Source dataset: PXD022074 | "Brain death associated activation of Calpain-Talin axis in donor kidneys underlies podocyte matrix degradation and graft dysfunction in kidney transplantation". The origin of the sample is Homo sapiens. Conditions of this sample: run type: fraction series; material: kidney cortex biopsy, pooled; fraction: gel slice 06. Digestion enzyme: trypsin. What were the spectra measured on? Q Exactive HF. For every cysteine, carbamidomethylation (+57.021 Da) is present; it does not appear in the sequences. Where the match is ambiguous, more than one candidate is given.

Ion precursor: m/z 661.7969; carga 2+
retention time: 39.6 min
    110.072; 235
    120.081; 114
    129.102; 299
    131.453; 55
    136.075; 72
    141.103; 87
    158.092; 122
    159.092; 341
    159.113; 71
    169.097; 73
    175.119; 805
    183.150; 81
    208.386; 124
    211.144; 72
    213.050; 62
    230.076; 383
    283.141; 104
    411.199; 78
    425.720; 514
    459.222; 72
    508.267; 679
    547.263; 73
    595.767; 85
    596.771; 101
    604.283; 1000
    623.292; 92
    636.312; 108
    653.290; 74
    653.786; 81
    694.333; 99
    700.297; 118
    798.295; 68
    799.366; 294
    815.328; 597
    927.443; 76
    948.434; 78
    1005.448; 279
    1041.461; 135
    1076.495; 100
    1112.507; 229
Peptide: DNAGDRADFWR (confidence 0.99)
Modifications: none
Mass error: -0.5 ppm
Share of listed intensity explained: 71%
Bond coverage: 7 of 10
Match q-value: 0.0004
Observed mass: 1321.579 Da
Residues whose order the peaks leave open: A3-D5, F9-W10
Fragment annotation:
    110.072; 235 n/a
    120.081; 114 imm F
    129.102; 299 n/a
    131.453; 55 n/a
    136.075; 72 n/a
    141.103; 87 n/a
    158.092; 122 y1-17
    159.092; 341 imm W
    159.113; 71 n/a
    169.097; 73 n/a
    175.119; 805 y1
    183.150; 81 n/a
    208.386; 124 n/a
    211.144; 72 n/a
    213.050; 62 b2-17
    230.076; 383 b2
    283.141; 104 n/a
    411.199; 78 n/a
    425.720; 514 y6^2
    459.222; 72 n/a
    508.267; 679 y3
    547.263; 73 y9^2
    595.767; 85 y10-17^2
    596.771; 101 n/a
    604.283; 1000 y10^2
    623.292; 92 y4
    636.312; 108 n/a
    653.290; 74 precursor-17^2
    653.786; 81 precursor-17^2+i
    694.333; 99 y5
    700.297; 118 b7
    798.295; 68 b8-17
    799.366; 294 n/a
    815.328; 597 b8
    927.443; 76 n/a
    948.434; 78 y7-17
    1005.448; 279 y8-17
    1041.461; 135 n/a
    1076.495; 100 y9-17
    1112.507; 229 n/a